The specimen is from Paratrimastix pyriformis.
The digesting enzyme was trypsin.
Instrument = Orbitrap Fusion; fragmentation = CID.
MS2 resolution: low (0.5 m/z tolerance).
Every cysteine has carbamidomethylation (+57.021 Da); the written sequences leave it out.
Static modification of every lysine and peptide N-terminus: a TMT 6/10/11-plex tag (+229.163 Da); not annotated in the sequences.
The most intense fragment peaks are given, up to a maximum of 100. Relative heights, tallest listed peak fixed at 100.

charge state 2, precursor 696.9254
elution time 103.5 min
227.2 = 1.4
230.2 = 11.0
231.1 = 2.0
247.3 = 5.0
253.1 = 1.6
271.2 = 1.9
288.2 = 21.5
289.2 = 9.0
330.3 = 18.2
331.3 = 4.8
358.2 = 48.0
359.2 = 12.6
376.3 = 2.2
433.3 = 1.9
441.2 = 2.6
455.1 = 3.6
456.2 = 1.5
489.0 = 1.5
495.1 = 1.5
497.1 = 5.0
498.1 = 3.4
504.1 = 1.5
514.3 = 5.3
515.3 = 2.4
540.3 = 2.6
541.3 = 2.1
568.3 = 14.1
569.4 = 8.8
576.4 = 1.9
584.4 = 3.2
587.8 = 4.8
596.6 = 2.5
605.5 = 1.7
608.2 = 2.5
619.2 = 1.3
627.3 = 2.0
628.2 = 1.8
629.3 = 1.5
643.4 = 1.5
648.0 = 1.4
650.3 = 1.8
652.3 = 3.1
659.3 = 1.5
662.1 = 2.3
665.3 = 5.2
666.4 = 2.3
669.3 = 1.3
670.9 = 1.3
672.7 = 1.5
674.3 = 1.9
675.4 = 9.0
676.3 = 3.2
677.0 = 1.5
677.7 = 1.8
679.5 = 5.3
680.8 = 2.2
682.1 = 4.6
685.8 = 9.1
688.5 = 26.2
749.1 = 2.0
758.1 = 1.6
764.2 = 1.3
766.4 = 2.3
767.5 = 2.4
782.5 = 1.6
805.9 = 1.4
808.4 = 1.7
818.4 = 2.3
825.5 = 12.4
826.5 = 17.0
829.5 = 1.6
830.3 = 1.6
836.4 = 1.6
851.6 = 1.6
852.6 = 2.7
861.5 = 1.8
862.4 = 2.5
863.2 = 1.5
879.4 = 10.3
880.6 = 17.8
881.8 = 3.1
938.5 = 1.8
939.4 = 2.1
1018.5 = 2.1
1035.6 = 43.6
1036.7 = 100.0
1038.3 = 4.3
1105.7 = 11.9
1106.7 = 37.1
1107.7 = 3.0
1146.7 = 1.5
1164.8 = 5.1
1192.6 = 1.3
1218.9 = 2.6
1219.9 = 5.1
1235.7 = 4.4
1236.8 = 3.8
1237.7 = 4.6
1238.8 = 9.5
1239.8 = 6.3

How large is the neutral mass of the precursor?
The m/z less the proton mass (1.00728), all multiplied by 2, is 1391.836 Da.

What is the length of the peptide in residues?
The peptide has 10 residues.

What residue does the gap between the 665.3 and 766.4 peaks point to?
The observed gap, 101.1, agrees with the residue mass of threonine (T), 101.0.

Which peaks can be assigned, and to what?
288.2: y2 +IR; 514.3: y4 +PE; 825.5: y7 +PTL; 1035.6: y9 +PL; 358.2: b1 +Q; 455.1: b2 +P; 568.3: b3 +L; 665.3: b4 +P; 766.4: b5 +T; 879.4: b6 +L; 1105.7: b8 +PE; 1018.5: y9-NH3; 330.3: a1; 540.3: a3; 359.2: b1 isotope; 515.3: y4 isotope; 666.4: b4 isotope

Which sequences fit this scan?
QPLPTLPEIR - 0.99

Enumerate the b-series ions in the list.
b1, b2, b3, b4, b5, b6 and b8.

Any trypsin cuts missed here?
None.